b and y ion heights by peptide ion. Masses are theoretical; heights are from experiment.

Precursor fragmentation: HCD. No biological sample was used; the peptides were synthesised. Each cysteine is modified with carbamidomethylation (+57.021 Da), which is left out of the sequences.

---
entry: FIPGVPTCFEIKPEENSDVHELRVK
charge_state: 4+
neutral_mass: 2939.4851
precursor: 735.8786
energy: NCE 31
ms2:
  - [147.113, 7, "y1"]
  - [261.160, 14, "b2"]
  - [391.238, 10, "y6 2+"]
  - [402.282, 2, "y3"]
  - [440.772, 17, "y7 2+"]
  - [515.366, 8, "y4"]
  - [517.930, 3, "y13 3+"]
  - [560.629, 2, "y14 3+"]
  - [598.823, 3, "y10 2+"]
  - [644.409, 10, "y5"]
  - [663.344, 5, "y11 2+"]
  - [690.360, 1, "y17 3+"]
  - [743.704, 8, "y18 3+"]
  - [776.392, 43, "y13 2+"]
  - [777.386, 22, "y19 3+"]
  - [781.468, 12, "y6"]
  - [809.737, 100, "y20 3+"]
  - [840.439, 13, "y14 2+"]
  - [842.760, 3, "y21 3+"]
  - [861.767, 3, "y22 3+"]
  - [872.433, 1, "b8"]
  - [880.536, 7, "y7"]
  - [894.118, 17, "y23 3+"]
  - [896.981, 7, "y15 2+"]
  - [961.503, 6, "y16 2+"]
  - [973.472, 3, "b17 2+"]
  - [995.563, 2, "y8"]
  - [1035.037, 6, "y17 2+"]
  - [1082.595, 1, "y9"]
  - [1115.052, 5, "y18 2+"]
  - [1165.576, 5, "y19 2+"]
  - [1196.638, 2, "y10"]
  - [1214.102, 17, "y20 2+"]
  - [1325.681, 1, "y11"]
  - [1551.776, 7, "y13"]

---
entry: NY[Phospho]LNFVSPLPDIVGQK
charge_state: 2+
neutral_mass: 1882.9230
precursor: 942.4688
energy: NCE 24
ms2:
  - [147.113, 2, "y1"]
  - [332.193, 10, "y3"]
  - [358.080, 22, "b2"]
  - [431.261, 6, "y4"]
  - [471.164, 18, "b3"]
  - [544.345, 3, "y5"]
  - [585.207, 16, "b4"]
  - [659.372, 1, "y6"]
  - [732.275, 27, "b5"]
  - [756.425, 25, "y7"]
  - [763.932, 2, "y14 2+"]
  - [831.344, 30, "b6"]
  - [869.509, 2, "y8"]
  - [918.376, 10, "b7"]
  - [966.562, 47, "y9"]
  - [1053.594, 100, "y10"]
  - [1128.513, 6, "b9"]
  - [1152.662, 28, "y11"]
  - [1299.731, 14, "y12"]
  - [1413.774, 13, "y13"]
  - [1453.676, 2, "b12"]
  - [1526.858, 6, "y14"]
  - [1552.745, 3, "b13"]

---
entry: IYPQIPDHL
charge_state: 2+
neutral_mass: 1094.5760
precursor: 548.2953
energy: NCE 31
ms2:
  - [269.161, 23, "y2"]
  - [277.155, 12, "b2"]
  - [384.188, 5, "y3"]
  - [410.222, 100, "y7 2+"]
  - [481.241, 91, "y4"]
  - [491.753, 5, "y8 2+"]
  - [594.325, 43, "y5"]
  - [722.383, 10, "y6"]
  - [819.436, 69, "y7"]
  - [982.499, 2, "y8"]

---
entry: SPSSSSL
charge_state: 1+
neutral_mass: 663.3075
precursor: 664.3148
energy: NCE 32
ms2:
  - [185.092, 100, "b2"]
  - [219.134, 31, "y2"]
  - [272.124, 78, "b3"]
  - [359.156, 63, "b4"]
  - [446.188, 47, "b5"]
  - [533.220, 25, "b6"]
  - [577.283, 53, "y6"]

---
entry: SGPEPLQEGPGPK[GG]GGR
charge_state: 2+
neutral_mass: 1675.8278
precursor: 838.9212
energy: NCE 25
ms2:
  - [175.119, 2, "y1"]
  - [232.140, 2, "y2"]
  - [242.114, 5, "b3"]
  - [289.162, 13, "y3"]
  - [371.156, 20, "b4"]
  - [548.778, 2, "y10 2+"]
  - [581.293, 10, "b6"]
  - [628.353, 8, "y5"]
  - [653.847, 100, "y12 2+"]
  - [685.374, 2, "y6"]
  - [709.352, 11, "b7"]
  - [766.894, 39, "y14 2+"]
  - [782.427, 26, "y7"]
  - [795.405, 7, "y15 2+"]
  - [895.416, 7, "b9"]
  - [968.491, 28, "y9"]
  - [1049.490, 2, "b11"]
  - [1096.549, 20, "y10"]
  - [1209.633, 5, "y11"]
  - [1306.686, 50, "y12"]
  - [1388.680, 5, "b13"]
  - [1435.729, 3, "y13"]
  - [1445.702, 2, "b14"]
  - [1502.723, 1, "b15"]

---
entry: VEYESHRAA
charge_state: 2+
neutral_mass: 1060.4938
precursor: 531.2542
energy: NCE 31
ms2:
  - [161.092, 5, "y2"]
  - [229.118, 53, "b2"]
  - [317.193, 9, "y3"]
  - [392.182, 6, "b3"]
  - [417.199, 32, "y7 2+"]
  - [454.252, 16, "y4"]
  - [481.720, 12, "y8 2+"]
  - [541.284, 45, "y5"]
  - [670.327, 30, "y6"]
  - [833.390, 100, "y7"]
  - [962.433, 29, "y8"]

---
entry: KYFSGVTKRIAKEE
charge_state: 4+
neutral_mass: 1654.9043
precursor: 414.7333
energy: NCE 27
ms2:
  - [148.060, 6, "y1"]
  - [277.103, 1, "y2"]
  - [292.166, 2, "b2"]
  - [325.526, 12, "y8 3+"]
  - [358.549, 6, "y9 3+"]
  - [377.556, 6, "y10 3+"]
  - [405.198, 2, "y3"]
  - [406.566, 6, "y11 3+"]
  - [437.261, 14, "y7 2+"]
  - [439.234, 6, "b3"]
  - [455.589, 18, "y12 3+"]
  - [456.253, 5, "b8 2+"]
  - [487.785, 100, "y8 2+"]
  - [503.624, 2, "b13 3+"]
  - [509.944, 32, "y13 3+"]
  - [526.266, 1, "b4"]
  - [537.319, 11, "y9 2+"]
  - [565.830, 26, "y10 2+"]
  - [583.287, 19, "b5"]
  - [609.346, 55, "y11 2+"]
  - [626.364, 1, "b11 2+"]
  - [682.356, 2, "b6"]
  - [682.880, 12, "y12 2+"]

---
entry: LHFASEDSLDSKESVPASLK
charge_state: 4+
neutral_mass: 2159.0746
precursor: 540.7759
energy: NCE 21
ms2:
  - [147.113, 2, "y1"]
  - [251.150, 4, "b2"]
  - [258.163, 71, "y5 2+"]
  - [343.169, 2, "b6 2+"]
  - [400.682, 6, "b7 2+"]
  - [418.266, 4, "y4"]
  - [444.198, 8, "b8 2+"]
  - [454.249, 2, "y13 3+"]
  - [469.256, 6, "b4"]
  - [515.319, 100, "y5"]
  - [516.239, 4, "b14 3+"]
  - [523.298, 8, "y10 2+"]
  - [535.605, 4, "y15 3+"]
  - [556.288, 6, "b5"]
  - [580.812, 57, "y11 2+"]
  - [637.354, 24, "y12 2+"]
  - [680.870, 24, "y13 2+"]
  - [685.330, 8, "b6"]
  - [730.339, 8, "b13 2+"]
  - [738.383, 20, "y14 2+"]
  - [773.855, 53, "b14 2+"]
  - [800.357, 10, "b7"]
  - [823.389, 24, "b15 2+"]
  - [887.389, 10, "b8"]

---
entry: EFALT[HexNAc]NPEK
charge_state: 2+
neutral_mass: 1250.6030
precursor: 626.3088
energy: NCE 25
ms2:
  - [147.113, 9, "y1"]
  - [277.118, 47, "b2"]
  - [348.155, 32, "b3"]
  - [373.208, 73, "y3"]
  - [461.239, 9, "b4"]
  - [487.251, 58, "y4"]
  - [488.253, 11, "y7 2+"]
  - [791.378, 28, "y5"]
  - [904.462, 37, "y6"]
  - [975.499, 100, "y7"]

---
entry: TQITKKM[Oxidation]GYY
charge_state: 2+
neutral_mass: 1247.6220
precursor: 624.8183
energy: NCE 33
ms2:
  - [182.081, 8, "y1"]
  - [230.114, 100, "b2"]
  - [343.198, 11, "b3"]
  - [345.145, 5, "y2"]
  - [444.245, 4, "b4"]
  - [453.723, 3, "y7 2+"]
  - [510.265, 9, "y8 2+"]
  - [534.281, 8, "b9 2+"]
  - [549.201, 2, "y4"]
  - [574.294, 4, "y9 2+"]
  - [677.296, 11, "y5"]
  - [700.435, 3, "b6"]
  - [805.391, 9, "y6"]
  - [847.471, 1, "b7"]
  - [904.492, 1, "b8"]
  - [906.439, 29, "y7"]
  - [1019.523, 27, "y8"]
  - [1067.555, 1, "b9"]

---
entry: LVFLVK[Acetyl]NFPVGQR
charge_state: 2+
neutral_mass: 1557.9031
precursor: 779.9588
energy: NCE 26
ms2:
  - [175.119, 8, "y1"]
  - [213.160, 28, "b2"]
  - [303.178, 3, "y2"]
  - [360.228, 48, "b3"]
  - [473.312, 35, "b4"]
  - [494.272, 7, "y8 2+"]
  - [543.806, 12, "y9 2+"]
  - [556.320, 83, "y5"]
  - [572.381, 16, "b5"]
  - [600.348, 10, "y10 2+"]
  - [673.883, 28, "y11 2+"]
  - [703.389, 35, "y6"]
  - [723.417, 1, "y12 2+"]
  - [742.486, 13, "b6"]
  - [817.432, 67, "y7"]
  - [856.529, 6, "b7"]
  - [987.537, 100, "y8"]
  - [1003.598, 16, "b8"]
  - [1086.605, 60, "y9"]
  - [1199.690, 24, "y10"]
  - [1346.758, 19, "y11"]

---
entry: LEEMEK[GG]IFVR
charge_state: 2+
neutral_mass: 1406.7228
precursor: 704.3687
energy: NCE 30
ms2:
  - [175.119, 43, "y1"]
  - [243.134, 94, "b2"]
  - [274.187, 23, "y2"]
  - [372.177, 50, "b3"]
  - [421.256, 66, "y3"]
  - [503.217, 9, "b4"]
  - [518.784, 17, "y7 2+"]
  - [534.340, 46, "y4"]
  - [583.305, 18, "y8 2+"]
  - [632.260, 7, "b5"]
  - [647.827, 23, "y9 2+"]
  - [776.478, 56, "y5"]
  - [874.398, 12, "b6"]
  - [905.520, 81, "y6"]
  - [987.482, 9, "b7"]
  - [1036.561, 69, "y7"]
  - [1134.550, 5, "b8"]
  - [1165.603, 100, "y8"]
  - [1294.646, 13, "y9"]

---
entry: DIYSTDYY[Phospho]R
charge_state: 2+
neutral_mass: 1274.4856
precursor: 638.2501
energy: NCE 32
ms2:
  - [175.119, 6, "y1"]
  - [229.118, 100, "b2"]
  - [392.182, 85, "b3"]
  - [399.147, 2, "y5 2+"]
  - [524.195, 2, "y7 2+"]
  - [581.212, 16, "y3"]
  - [696.239, 19, "y4"]
  - [797.287, 40, "y5"]
  - [884.319, 72, "y6"]
  - [1047.382, 62, "y7"]

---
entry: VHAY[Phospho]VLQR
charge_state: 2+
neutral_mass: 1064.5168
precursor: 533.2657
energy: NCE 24
ms2:
  - [175.119, 5, "y1"]
  - [237.135, 56, "b2"]
  - [303.178, 3, "y2"]
  - [308.172, 10, "b3"]
  - [416.262, 1, "y3"]
  - [483.731, 85, "y7 2+"]
  - [515.330, 4, "y4"]
  - [551.201, 2, "b4"]
  - [650.270, 4, "b5"]
  - [758.360, 13, "y5"]
  - [763.354, 4, "b6"]
  - [829.397, 100, "y6"]
  - [891.412, 4, "b7"]